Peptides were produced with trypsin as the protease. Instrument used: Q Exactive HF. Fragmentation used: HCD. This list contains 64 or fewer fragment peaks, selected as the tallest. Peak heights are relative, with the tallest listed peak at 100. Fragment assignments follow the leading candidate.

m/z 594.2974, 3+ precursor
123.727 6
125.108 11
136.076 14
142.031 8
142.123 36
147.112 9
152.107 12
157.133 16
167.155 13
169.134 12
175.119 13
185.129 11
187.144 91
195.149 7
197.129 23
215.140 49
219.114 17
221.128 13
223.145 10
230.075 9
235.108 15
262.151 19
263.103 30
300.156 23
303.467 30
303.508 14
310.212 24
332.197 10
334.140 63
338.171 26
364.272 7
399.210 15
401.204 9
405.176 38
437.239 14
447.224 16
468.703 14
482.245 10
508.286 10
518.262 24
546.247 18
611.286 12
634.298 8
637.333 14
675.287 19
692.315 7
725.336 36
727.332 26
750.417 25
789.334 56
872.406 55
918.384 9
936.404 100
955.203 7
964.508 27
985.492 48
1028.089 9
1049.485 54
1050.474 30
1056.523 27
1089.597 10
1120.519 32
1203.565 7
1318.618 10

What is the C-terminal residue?
Arginine, i.e. R.

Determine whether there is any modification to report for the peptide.
Yes; oxidation on M12.

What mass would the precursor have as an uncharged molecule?
1779.870 Da, which is the difference m/z − 1.00728 multiplied by 3.

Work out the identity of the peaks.
175.119 [y1 +R], 262.151 [y2 +S], 399.210 [y3 +H], 546.247 [y4 +M[Oxidation]], 675.287 [y5 +E], 789.334 [y6 +N], 936.404 [y7 +F], 468.703 [y7++], 1049.485 [y8 +L], 1120.519 [y9 +A], 634.298 [y10++ +F], 727.332 [y12++ +AD], 215.140 [b2 +LT], 482.245 [y4-CH4SO], 725.336 [y6-CH4SO], 872.406 [y7-CH4SO], 918.384 [y7-H2O], 985.492 [y8-CH4SO], 1056.523 [y9-CH4SO], 1318.618 [y11-CH4SO], 197.129 [b2-H2O], 310.212 [b3-H2O], 187.144 [a2], 300.156 [int IAD], 332.197 [int FAL], 334.140 [int ADF], 401.204 [int TIAD], 405.176 [int ADFA], 447.224 [int IADF]

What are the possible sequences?
LTIADFALFNEM[Oxidation]HSR
Confidence: 99%
Runners-up: none

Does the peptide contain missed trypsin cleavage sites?
No.

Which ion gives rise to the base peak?
m/z 936.404 = y7; the last 7 residues (FNEMHSR), charge 1+.

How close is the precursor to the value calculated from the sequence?
By calculation the m/z is 594.2944, which means an error of +5.0 ppm.

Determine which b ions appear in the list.
b2.